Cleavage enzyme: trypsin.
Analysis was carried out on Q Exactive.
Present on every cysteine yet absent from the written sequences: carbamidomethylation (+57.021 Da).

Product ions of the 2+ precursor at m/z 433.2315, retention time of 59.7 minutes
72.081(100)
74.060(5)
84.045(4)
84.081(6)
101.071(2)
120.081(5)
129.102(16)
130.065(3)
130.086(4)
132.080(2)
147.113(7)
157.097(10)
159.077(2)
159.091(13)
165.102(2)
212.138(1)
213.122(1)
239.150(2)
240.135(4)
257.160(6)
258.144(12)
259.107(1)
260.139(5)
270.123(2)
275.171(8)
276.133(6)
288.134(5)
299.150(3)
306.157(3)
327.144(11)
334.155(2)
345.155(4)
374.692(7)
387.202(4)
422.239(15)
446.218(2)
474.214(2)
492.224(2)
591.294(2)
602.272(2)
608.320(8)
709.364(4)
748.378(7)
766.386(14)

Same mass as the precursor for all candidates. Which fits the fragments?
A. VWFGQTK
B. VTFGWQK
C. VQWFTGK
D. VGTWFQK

Option D. Matched fragment ions of the b and y series: 2 for A, 4 for B, 2 for C and 9 for D.

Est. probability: 0.99
Interpreted peaks: V immonium 72.081, T immonium 74.060, Q-NH3 immonium 84.045, K-NH3 immonium 84.081, Q immonium 101.071, F immonium 120.081, a2 129.102, y1-NH3 130.086, y1 147.113, b2 157.097, int(GT) 159.077, W immonium 159.091, b3-H2O 240.135, y2-H2O 257.160, b3 258.144, int(TW-CO) 260.139, int(TW-H2O) 270.123, y2 275.171, int(FQ) 276.133, int(TW) 288.134, int(WF-CO) 306.157, int(GTW-H2O) 327.144, int(WF) 334.155, int(GTW) 345.155, y6-H2O^2 374.692, y3 422.239, int(GTWF) 492.224, b5 591.294, y4 608.320, y5 709.364, y6-H2O 748.378, y6 766.386